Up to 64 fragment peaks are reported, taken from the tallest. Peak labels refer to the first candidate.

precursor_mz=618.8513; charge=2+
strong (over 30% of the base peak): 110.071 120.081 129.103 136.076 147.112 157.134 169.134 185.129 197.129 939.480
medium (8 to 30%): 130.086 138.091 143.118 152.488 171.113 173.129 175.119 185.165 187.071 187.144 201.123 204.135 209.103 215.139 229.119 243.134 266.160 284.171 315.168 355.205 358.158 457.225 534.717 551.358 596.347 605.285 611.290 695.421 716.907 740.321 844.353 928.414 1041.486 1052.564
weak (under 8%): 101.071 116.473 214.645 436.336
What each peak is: [(147.112, "y1"), (284.171, "y2"), (355.205, "y3"), (596.347, "y5"), (695.421, "y6"), (939.480, "y8"), (1052.564, "y9"), (185.129, "b2"), (129.103, "y1-18"), (130.086, "y1-17"), (266.160, "y2-18"), (157.134, "a2"), (201.123, "internal-ID-28"), (209.103, "internal-AH"), (229.119, "internal-ID"), (358.158, "internal-IDE"), (457.225, "internal-IDEV"), (101.071, "Q immonium"), (110.071, "H immonium")]
Peptide: IAIDEVIQAHK
Est. probability: 99%
Not ruled out: n/a
PTMs: none
Theoretical neutral mass: 1235.6874 Da
Explained intensity: 57%
Bond coverage: 7 of 10
Protein: Branched-chain-amino-acid aminotransferase 2 (ilvK, P39576)
Species: Bacillus subtilis
Precursor neutral mass: 1235.688 Da
Order not fixed by the main ion series: I1-A2, D4-E5, I7-Q8

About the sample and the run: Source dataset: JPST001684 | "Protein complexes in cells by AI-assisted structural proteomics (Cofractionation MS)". The sample was taken from Bacillus subtilis subsp. subtilis str. 168. The peptides result from digestion with trypsin. The instrument in this experiment was Q Exactive.